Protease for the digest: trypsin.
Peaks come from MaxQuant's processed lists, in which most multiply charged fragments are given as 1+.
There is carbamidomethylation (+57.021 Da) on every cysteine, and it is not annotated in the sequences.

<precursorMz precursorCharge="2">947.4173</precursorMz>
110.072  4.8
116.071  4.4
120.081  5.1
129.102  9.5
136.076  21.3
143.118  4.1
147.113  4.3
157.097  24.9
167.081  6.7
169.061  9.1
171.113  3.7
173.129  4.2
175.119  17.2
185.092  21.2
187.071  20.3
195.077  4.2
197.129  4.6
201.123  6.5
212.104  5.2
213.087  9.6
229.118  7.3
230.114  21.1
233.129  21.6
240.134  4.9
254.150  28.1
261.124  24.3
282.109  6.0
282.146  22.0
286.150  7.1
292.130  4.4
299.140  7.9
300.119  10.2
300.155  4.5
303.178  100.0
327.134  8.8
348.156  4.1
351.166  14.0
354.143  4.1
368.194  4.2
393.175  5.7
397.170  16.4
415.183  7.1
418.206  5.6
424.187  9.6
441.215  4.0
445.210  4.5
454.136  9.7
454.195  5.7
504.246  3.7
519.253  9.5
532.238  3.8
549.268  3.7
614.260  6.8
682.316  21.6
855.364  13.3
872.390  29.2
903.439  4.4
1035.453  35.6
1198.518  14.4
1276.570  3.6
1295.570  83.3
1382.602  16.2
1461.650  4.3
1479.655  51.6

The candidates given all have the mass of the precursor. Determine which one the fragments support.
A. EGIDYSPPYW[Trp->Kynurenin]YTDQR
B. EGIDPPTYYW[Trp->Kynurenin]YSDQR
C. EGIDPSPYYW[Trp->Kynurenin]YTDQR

C = EGIDPSPYYW[Trp->Kynurenin]YTDQR.

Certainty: probable
Matched peaks: [(136.08, "Y immonium"), (143.12, "int(GI-CO)"), (157.10, "int(PS-CO)"), (167.08, "int(PS-H2O)"), (169.06, "b2-H2O+"), (171.11, "int(GI)"), (175.12, "y1+"), (185.09, "int(PS)"), (187.07, "b2+"), (201.12, "int(ID-CO)"), (213.09, "int(DP)"), (229.12, "int(ID)"), (233.13, "int(PY-CO)"), (261.12, "int(PY)"), (282.11, "int(DPS-H2O)"), (282.15, "b3-H2O+"), (286.15, "y2-NH3+"), (299.14, "int(YY-CO)"), (300.12, "int(DPS)"), (300.16, "b3+"), (303.18, "y2+"), (327.13, "int(YY)"), (348.16, "int(SPY)"), (354.14, "int(YW[Trp->Kynurenin])"), (397.17, "b4-H2O+"), (415.18, "b4+"), (418.21, "y3+"), (424.19, "int(PYY)"), (445.21, "int(PSPY)"), (519.25, "y4+"), (614.26, "int(PYYW[Trp->Kynurenin])"), (682.32, "y5+"), (855.36, "y6-NH3+"), (872.39, "y6+"), (1035.45, "y7+"), (1198.52, "y8+"), (1295.57, "y9+"), (1382.60, "y10+"), (1461.65, "y11-H2O+"), (1479.66, "y11+")]